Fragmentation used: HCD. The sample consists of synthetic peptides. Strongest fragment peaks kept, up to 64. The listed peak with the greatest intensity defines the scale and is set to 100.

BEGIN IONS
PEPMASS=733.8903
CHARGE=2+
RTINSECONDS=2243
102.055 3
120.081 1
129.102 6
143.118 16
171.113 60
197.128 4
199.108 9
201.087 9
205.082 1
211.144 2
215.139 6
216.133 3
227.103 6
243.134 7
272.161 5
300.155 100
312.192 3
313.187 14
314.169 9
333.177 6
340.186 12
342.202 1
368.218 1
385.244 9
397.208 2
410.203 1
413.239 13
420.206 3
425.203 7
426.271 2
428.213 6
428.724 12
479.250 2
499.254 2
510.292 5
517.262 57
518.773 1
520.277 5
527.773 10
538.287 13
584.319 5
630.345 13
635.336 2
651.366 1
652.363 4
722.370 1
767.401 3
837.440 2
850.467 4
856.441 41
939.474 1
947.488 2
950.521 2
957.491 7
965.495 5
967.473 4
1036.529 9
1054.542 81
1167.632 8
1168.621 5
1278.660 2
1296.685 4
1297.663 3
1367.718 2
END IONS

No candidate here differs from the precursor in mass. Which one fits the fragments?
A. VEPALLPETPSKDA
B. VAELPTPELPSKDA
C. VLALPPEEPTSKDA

The peptide is VAELPTPELPSKDA (B).

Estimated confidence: 99%
Matched peaks: 102.055 -> immonium E | 143.118 -> a2+ | 171.113 -> b2+ | 199.108 -> internal PT | 201.087 -> internal AE | 205.082 -> y2+ | 211.144 -> internal LP | 215.139 -> internal EL-CO | 216.133 -> internal SK | 227.103 -> internal PE | 243.134 -> internal EL | 272.161 -> a3+ | 300.155 -> b3+ | 312.192 -> internal LPT | 313.187 -> internal PSK | 314.169 -> internal AEL | 333.177 -> y3+ | 340.186 -> internal ELP | 385.244 -> a4+ | 413.239 -> b4+ | 420.206 -> y4+ | 425.203 -> internal PTPE | 426.271 -> internal LPSK | 428.213 -> internal PSKD | 428.724 -> y8++ | 479.250 -> y9++ | 499.254 -> y5-H2O+ | 510.292 -> b5+ | 517.262 -> y5+ | 518.773 -> y10-H2O++ | 527.773 -> y10++ | 538.287 -> internal PTPEL | 584.319 -> y11++ | 630.345 -> y6+ | 635.336 -> internal PTPELP | 652.363 -> internal PELPSK | 837.440 -> b8+ | 856.441 -> y8+ | 939.474 -> y9-H2O+ | 950.521 -> b9+ | 957.491 -> y9+ | 1036.529 -> y10-H2O+ | 1054.542 -> y10+ | 1167.632 -> y11+ | 1278.660 -> y12-H2O+ | 1296.685 -> y12+ | 1367.718 -> y13+